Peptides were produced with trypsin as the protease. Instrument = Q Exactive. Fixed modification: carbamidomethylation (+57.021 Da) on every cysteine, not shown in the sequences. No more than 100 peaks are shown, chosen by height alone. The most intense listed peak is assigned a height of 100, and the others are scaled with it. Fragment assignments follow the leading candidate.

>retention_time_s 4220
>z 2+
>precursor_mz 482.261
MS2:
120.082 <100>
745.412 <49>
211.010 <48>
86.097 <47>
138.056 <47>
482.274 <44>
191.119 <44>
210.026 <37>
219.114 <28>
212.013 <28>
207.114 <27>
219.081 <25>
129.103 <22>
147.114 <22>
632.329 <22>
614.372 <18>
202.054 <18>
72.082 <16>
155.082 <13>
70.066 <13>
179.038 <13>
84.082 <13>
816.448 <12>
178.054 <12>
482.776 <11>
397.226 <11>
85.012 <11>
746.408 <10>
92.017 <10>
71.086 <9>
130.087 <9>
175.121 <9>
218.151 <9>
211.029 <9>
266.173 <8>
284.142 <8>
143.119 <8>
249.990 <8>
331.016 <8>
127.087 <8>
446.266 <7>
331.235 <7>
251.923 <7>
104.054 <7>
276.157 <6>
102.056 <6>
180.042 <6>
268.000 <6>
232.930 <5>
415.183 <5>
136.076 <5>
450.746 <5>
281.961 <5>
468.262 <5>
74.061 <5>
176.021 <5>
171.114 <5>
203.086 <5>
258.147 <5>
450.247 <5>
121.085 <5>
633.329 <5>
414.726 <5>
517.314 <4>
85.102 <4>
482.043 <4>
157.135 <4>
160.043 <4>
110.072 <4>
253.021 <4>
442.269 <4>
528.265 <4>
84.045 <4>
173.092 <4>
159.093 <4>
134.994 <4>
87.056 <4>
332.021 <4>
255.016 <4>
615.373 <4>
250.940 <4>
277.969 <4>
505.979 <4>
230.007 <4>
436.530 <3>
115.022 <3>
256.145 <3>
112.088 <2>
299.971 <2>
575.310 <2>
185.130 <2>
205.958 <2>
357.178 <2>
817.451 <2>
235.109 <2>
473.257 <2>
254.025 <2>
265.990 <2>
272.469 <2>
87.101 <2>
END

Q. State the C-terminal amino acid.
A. The residue is lysine (K).

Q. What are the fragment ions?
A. 147.114 -> y(1); 276.157 -> y(2); 446.266 -> y(4); 575.310 -> y(5); 632.329 -> y(6); 745.412 -> y(7); 816.448 -> y(8); 219.114 -> b(2); 129.103 -> y(1)-H2O; 130.087 -> y(1)-NH3; 258.147 -> y(2)-H2O; 191.119 -> a(2); 473.257 -> prec-H2O²⁺; 357.178 -> internal-LGEG; 84.045 -> immonium E-H2O; 84.082 -> immonium K-NH3; 86.097 -> immonium L/I; 102.056 -> immonium E; 120.082 -> immonium F; 87.101 -> immonium L/I+i; 121.085 -> immonium F+i; 633.329 -> y(6)+i; 817.451 -> y(8)+i

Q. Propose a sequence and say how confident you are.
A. FALGEGIEK
Estimated confidence: 0.99
Runners-up: none

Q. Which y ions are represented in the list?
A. y1, y2, y4, y5, y6, y7 and y8.

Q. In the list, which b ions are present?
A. b2.